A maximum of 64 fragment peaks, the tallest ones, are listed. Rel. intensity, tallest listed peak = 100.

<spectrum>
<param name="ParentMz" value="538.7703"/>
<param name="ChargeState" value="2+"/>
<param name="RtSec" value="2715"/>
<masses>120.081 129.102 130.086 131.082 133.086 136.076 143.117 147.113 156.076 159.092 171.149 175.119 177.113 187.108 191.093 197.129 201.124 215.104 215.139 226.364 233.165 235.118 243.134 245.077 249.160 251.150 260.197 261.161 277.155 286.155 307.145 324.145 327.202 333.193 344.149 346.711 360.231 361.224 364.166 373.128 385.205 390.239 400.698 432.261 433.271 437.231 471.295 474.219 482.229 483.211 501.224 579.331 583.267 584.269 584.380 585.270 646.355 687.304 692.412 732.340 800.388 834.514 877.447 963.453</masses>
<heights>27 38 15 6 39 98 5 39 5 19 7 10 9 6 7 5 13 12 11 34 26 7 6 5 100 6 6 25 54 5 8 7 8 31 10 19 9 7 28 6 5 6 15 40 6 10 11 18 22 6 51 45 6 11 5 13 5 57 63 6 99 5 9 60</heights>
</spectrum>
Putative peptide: IYLWHGC[+57.0215]K (near certain)
PTMs: carbamidomethylation on C7
Monoisotopic mass: 1075.5273 Da
Share of listed intensity explained: 54%
Taxon: Homo sapiens
Fragment ions:
- 129.10: y1-18
- 130.09: y1-17
- 136.08: imm. Y
- 147.11: y1
- 159.09: imm. W
- 249.16: a2
- 277.16: b2
- 307.15: y2
- 324.15: int WH
- 364.17: y3
- 390.24: b3
- 400.70: y6^2+
- 437.23: int LWH
- 482.23: y7^2+
- 483.21: y4-18
- 501.22: y4
- 687.30: y5
- 800.39: y6
- 963.45: y7

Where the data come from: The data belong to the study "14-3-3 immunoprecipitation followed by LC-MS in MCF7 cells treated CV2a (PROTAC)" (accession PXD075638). Organism: Homo sapiens. Pan-14-3-3 antibody immunoprecipitation from 1 mg lysate on protein A/G magnetic beads, on-bead trypsin digestion, C18 desalting; nanoLC C18 50 cm, 68 min gradient, Orbitrap Exploris 480, DDA HCD positive mode. The sample: strain: MCF7; material: cells; extract: pan-14-3-3 immunoprecipitation. Enzyme: trypsin. Which instrument and fragmentation? Orbitrap Exploris 480 and HCD.